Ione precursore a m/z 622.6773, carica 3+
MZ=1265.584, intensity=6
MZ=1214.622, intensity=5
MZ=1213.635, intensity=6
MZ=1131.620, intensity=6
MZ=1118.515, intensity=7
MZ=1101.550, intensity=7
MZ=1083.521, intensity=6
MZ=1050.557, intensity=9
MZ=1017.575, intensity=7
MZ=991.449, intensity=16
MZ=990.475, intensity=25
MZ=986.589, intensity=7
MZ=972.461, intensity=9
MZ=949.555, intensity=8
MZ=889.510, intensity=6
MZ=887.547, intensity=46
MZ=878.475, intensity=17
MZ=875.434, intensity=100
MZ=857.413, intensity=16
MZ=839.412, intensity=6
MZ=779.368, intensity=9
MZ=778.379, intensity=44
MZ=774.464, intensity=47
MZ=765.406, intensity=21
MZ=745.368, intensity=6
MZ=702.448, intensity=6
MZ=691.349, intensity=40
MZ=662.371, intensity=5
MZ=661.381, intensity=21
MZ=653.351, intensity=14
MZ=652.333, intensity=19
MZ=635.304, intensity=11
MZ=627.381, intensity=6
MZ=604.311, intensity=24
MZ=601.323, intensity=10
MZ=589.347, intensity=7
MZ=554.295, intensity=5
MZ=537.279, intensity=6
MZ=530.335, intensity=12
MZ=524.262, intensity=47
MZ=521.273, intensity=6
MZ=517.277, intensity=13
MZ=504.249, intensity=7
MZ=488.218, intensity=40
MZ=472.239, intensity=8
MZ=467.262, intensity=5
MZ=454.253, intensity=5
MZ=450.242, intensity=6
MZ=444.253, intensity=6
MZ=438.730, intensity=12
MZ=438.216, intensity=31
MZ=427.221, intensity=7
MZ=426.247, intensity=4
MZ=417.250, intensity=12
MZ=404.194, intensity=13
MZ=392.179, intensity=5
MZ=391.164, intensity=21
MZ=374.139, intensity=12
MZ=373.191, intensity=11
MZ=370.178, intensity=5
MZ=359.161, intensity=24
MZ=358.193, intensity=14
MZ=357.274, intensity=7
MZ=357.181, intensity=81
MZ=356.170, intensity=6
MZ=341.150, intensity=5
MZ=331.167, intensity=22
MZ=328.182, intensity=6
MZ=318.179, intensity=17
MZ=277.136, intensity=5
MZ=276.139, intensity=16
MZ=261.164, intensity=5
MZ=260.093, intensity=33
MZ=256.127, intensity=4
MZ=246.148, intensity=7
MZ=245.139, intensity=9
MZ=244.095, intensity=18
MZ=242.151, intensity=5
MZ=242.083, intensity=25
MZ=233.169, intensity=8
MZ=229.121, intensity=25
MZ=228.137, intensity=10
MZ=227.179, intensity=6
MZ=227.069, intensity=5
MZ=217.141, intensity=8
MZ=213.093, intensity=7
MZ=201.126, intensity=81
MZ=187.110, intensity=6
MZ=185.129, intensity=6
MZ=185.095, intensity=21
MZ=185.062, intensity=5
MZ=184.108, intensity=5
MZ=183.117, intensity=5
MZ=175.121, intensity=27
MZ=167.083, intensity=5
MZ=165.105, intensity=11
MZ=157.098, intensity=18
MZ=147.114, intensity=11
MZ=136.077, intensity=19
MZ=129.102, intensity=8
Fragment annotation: 524.262 = y4, 175.121 = y1, 765.406 = y6, 185.095 = b2, 136.077 = imm(Y), 157.098 = a2, 878.475 = y7, 653.351 = b7, 517.277 = y9-NH3²⁺, 228.137 = a3, 1050.557 = y9, 1213.635 = y10, 167.083 = b2-H2O, 370.178 = b4, 554.295 = b6, 256.127 = b3
Rank 1: SPANLAVYTALLQPHDR
Conf.: near certain
Formula: C83H132N24O25
Monoisotopic mass: 1864.9795 Da
Bonds covered: 10 of 16
Observed mass: 1865.010 Da

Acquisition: Material from Homo sapiens was analysed. Peptides were produced with trypsin as the protease. Fragmentation by HCD; spectra measured on Q Exactive.